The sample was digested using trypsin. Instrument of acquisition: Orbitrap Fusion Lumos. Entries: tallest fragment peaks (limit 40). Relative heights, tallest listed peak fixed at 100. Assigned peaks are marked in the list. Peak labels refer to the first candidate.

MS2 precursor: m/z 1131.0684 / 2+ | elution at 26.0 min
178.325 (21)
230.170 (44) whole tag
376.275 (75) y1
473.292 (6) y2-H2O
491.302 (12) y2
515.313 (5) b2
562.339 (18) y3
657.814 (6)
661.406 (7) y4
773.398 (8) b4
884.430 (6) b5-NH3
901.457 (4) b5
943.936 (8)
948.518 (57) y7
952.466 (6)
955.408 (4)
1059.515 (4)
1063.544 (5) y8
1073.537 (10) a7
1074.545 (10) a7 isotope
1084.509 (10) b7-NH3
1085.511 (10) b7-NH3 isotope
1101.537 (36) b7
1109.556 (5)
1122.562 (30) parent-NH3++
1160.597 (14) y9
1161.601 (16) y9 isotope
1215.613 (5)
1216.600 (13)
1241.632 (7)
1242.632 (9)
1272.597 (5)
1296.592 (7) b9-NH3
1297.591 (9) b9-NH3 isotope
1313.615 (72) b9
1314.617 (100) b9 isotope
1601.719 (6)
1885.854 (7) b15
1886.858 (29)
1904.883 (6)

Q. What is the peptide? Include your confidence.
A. (tmt)-Q(deam)REEQAEPDGTEVADK(tmt)
How sure: high
Other possibilities: none

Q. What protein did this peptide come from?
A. Myosin-2 (Myh2, G3UW82), residues 371 to 386 (not unique: other genes encoding it, 5).

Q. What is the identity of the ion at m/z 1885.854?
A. m/z: 1885.854 | Ion: b15 | Description: the first 15 residues (QREEQAEPDGTEVAD), charge 1+

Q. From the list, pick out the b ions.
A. b2, b4, b5, b7, b9 and b15.

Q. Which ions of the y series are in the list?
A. y1, y2, y3, y4, y7, y8 and y9.